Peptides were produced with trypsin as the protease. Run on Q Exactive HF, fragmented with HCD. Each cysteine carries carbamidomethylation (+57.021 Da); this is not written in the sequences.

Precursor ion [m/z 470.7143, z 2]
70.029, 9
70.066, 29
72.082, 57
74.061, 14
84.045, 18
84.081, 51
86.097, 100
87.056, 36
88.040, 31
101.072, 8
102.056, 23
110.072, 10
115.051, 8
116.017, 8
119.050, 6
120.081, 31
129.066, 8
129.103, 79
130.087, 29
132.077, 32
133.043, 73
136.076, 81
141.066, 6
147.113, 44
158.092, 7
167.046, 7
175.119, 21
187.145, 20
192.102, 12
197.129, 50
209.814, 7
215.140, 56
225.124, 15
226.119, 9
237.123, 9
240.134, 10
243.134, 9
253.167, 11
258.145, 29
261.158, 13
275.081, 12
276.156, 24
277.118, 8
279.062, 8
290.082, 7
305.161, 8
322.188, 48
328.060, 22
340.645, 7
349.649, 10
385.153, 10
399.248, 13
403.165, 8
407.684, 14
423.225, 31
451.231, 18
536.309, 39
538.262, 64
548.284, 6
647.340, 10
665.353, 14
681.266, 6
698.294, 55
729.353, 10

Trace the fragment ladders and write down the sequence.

In neutral form, the 2+ precursor at m/z 470.7143 has a mass of 939.414 Da.

y ladder, starting at 19.018 for water plus a proton, read from the C-terminus:
y1 175.119: +156.101 = R
y2 322.188: +147.069 = F
y3 451.231: +129.043 = E
y4 538.262: +87.031 = S
y5 698.294: +160.032 = C(+57.02)
Remaining mass between the last y ion and MH+: 242.13 = a gap, perhaps E + L/I, or K + N

Reading from the N-terminal end, the b series starts at a proton (1.007):
b2 243.134: +242.127 = a gap, perhaps E + L/I, or K + N
b3 403.165: +160.031 = C(+57.02)

From these steps alone: (242.127 Da)CSEFR.

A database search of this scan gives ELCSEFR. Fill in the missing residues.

- EL: calculated 242.127, observed 242.127
Total: 939.412 Da calculated, 939.414 Da from the precursor.

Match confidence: 99%
Assignments:
86.097 L/I immonium
133.043 C(cam) immonium
538.262 y4
215.140 a2
698.294 y5
322.188 y2
120.081 F immonium
102.056 a1
175.119 y1
451.231 y3
84.045 E-H2O immonium
225.124 b2-H2O
385.153 b3-H2O
349.649 y5(2+)
243.134 b2
403.165 b3
305.161 y2-NH3
158.092 y1-NH3
340.645 y5-H2O(2+)
681.266 y5-NH3